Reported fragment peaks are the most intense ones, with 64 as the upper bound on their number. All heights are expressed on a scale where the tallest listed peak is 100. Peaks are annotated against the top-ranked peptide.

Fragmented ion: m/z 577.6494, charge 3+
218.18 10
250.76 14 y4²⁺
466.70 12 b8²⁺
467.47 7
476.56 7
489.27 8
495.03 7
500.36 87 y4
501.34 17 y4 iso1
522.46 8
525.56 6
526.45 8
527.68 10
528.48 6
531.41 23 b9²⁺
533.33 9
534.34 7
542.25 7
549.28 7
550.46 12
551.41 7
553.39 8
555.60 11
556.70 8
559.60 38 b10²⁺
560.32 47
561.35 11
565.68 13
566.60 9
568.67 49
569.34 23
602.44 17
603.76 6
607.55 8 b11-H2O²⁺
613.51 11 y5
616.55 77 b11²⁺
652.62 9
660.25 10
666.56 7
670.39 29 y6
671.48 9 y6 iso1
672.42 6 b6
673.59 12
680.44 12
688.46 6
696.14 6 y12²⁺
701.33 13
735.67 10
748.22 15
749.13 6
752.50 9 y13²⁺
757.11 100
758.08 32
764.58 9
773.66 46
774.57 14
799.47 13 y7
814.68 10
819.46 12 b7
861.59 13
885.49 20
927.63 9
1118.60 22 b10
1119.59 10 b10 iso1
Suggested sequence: QVLTTEFIEGIPLDR
Confidence in the match: confident, 99%
Alternatives: none
Elemental formula: C78H127N19O25; Mass error: +0.8 ppm; Backbone bonds with an ion: 8 of 14; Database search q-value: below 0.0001; Measured neutral mass: 1729.926 Da

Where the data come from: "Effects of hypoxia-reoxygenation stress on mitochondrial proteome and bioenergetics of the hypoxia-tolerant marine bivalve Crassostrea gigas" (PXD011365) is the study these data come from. The sample analysed here came from Magallana gigas. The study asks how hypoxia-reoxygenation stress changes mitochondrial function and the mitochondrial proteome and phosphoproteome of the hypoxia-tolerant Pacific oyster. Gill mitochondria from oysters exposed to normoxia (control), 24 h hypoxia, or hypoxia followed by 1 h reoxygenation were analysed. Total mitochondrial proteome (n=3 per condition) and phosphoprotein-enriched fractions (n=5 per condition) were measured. The sample: material: gill mitochondria; extract: phosphoprotein-enriched mitochondrial proteins. The proteins underwent trypsin digestion. Fragment masses are of low resolution, good to about 0.5 m/z.